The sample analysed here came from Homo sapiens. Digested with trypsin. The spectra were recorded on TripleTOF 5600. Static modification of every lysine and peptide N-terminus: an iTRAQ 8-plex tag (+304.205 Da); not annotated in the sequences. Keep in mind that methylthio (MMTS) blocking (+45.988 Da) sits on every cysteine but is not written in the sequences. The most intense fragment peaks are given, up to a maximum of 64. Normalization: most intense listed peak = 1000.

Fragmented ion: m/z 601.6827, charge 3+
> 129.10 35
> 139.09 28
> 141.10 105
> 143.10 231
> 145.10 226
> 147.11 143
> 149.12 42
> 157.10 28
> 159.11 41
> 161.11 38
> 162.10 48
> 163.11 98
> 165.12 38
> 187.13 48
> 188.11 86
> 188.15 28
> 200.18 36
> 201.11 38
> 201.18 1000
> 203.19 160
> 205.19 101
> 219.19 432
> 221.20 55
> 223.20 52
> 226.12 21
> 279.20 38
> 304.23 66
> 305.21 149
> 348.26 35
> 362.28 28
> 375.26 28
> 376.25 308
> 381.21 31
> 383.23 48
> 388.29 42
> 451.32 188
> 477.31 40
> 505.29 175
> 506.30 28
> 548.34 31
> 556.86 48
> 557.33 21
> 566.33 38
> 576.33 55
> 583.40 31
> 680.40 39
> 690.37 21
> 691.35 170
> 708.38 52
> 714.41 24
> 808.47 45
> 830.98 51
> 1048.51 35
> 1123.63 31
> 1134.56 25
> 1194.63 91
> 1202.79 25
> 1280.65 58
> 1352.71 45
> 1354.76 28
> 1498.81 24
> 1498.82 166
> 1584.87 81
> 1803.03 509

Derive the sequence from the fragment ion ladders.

The precursor is at m/z 601.6827, its charge is 3+, and its neutral mass is 1802.026 Da.

Take a proton (1.007) as the start and read the b series from the N-terminus:
b1 376.25: +375.24 = A with the terminal +304.21
b2 505.29: +129.04 = E
b3 576.33: +71.04 = A
b4 691.35: +115.02 = D
b? 1352.71: +661.36 = a gap of unknown composition
Taking water and the last b ion from MH+ leaves 432.31 = K(+304.21)

Sequence with mass gaps: AEAD(661.36 Da)K.

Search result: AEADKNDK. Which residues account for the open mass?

Gap 661.36 -> K(+304.21)ND (661.370)
Its calculated mass is 1802.030 Da, and the precursor gives 1802.026.

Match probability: 0.99
Assigned peaks:
mz,ion
305.21,tag ion
348.26,a1
376.25,b1
451.32,y1
477.31,a2
505.29,b2
548.34,a3
556.86,y4^2
566.33,y2
576.33,b3
680.40,y3
691.35,b4
714.41,y7^2
1352.71,b7
1803.03,precursor